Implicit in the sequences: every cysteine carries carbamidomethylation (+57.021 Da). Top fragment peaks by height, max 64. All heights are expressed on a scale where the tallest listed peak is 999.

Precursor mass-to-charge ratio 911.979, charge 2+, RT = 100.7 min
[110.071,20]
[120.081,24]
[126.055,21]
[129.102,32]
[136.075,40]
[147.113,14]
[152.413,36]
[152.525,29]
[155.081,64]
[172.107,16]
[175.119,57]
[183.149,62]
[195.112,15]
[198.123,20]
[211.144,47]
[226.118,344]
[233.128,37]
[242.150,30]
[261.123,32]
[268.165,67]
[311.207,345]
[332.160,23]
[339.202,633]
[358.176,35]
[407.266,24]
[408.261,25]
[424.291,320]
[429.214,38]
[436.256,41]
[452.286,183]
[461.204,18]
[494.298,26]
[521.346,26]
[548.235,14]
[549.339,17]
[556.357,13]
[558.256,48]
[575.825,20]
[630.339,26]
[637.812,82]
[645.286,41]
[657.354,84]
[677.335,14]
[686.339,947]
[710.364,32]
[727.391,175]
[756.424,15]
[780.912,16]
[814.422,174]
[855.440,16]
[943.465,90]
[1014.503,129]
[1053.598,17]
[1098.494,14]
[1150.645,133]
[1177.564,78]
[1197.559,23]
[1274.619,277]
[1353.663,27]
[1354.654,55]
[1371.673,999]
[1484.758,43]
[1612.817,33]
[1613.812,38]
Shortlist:
1. LPGALPPYAESPPCVVR 0.99
Modified residues: only the fixed ones
Elemental formula: C83H131N21O23S
Explained intensity: 90%
Cleavages seen: 13 of 16
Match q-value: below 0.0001
Protein match: Putative gag-pol protein (gag-pol, A0A346I7J8)
Residues: 156-172
Taxon: Mus musculus
Measured neutral mass: 1821.943 Da
Annotation: 136.075 Imm-Y | 155.081 int(PG) | 175.119 y_1 | 183.149 a_2 | 195.112 int(PP) | 211.144 b_2 | 226.118 int(PGA) | 233.128 int(PY-CO) | 242.150 int(GAL) | 261.123 int(PY) | 268.165 b_3 | 311.207 a_4 | 332.160 int(PYA) | 339.202 b_4 | 358.176 int(PPY) | 424.291 a_5 | 429.214 int(PPYA) | 436.256 int(PGALP) | 452.286 b_5 | 461.204 int(PYAE) | 521.346 a_6 | 548.235 int(PYAES) | 549.339 b_6 | 558.256 int(PPYAE) | 630.339 y_5 | 637.812 y_11²⁺ | 645.286 int(PPYAES) | 677.335 y_12-H2O²⁺ | 686.339 y_12²⁺ | 710.364 y_6-NH3 | 727.391 y_6 | 814.422 y_7 | 855.440 y_16²⁺ | 943.465 y_8 | 1014.503 y_9 | 1177.564 y_10 | 1274.619 y_11 | 1353.663 y_12-H2O | 1354.654 y_12-NH3 | 1371.673 y_12 | 1484.758 y_13 | 1612.817 y_15 | 1613.812 y_15 iso1

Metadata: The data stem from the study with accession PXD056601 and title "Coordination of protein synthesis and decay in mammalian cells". Material from Mus musculus was analysed. Proteolysis was carried out with trypsin. Spectra from Orbitrap Exploris 480, fragmentation method HCD.